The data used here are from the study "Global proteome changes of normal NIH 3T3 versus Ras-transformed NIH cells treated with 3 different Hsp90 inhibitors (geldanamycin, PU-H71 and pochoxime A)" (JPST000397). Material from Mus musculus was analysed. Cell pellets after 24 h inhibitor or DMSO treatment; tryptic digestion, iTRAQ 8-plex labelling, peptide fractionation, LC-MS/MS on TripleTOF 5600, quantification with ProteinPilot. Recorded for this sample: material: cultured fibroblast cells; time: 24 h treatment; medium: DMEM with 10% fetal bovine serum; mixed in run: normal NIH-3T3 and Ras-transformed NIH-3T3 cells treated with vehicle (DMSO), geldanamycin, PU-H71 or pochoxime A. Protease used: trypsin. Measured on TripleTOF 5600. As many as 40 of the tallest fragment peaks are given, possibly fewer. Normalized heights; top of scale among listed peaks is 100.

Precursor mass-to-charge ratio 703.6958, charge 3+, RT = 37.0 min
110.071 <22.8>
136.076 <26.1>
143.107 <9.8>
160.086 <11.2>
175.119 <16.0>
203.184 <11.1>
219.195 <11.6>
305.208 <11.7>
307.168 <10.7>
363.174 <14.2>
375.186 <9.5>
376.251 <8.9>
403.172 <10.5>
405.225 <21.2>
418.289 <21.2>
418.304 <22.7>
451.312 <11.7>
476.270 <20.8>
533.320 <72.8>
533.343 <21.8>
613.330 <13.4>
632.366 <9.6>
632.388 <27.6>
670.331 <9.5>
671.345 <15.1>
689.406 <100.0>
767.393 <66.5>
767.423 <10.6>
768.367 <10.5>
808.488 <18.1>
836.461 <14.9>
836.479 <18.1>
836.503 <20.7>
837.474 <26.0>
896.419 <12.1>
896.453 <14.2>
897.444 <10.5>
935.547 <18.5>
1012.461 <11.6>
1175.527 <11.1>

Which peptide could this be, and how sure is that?
(itraq8)-IDVGFVYDEPGHAVMR (firm, 99%)

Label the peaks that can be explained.
110.071 immonium H, 136.076 immonium Y, 175.119 y1, 307.168 y5^2, 363.174 int. PGHA, 405.225 y3, 418.304 b1, 476.270 y4, 533.320 b2, 613.330 y5, 632.388 b3, 689.406 b4, 767.393 y7, 808.488 a5, 836.479 b5, 896.453 y8, 935.547 b6

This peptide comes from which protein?
Myoferlin (Myof, Q69ZN7), residues 282 to 297.

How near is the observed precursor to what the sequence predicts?
The calculated value is m/z 703.6962, and the resulting error is -0.6 ppm.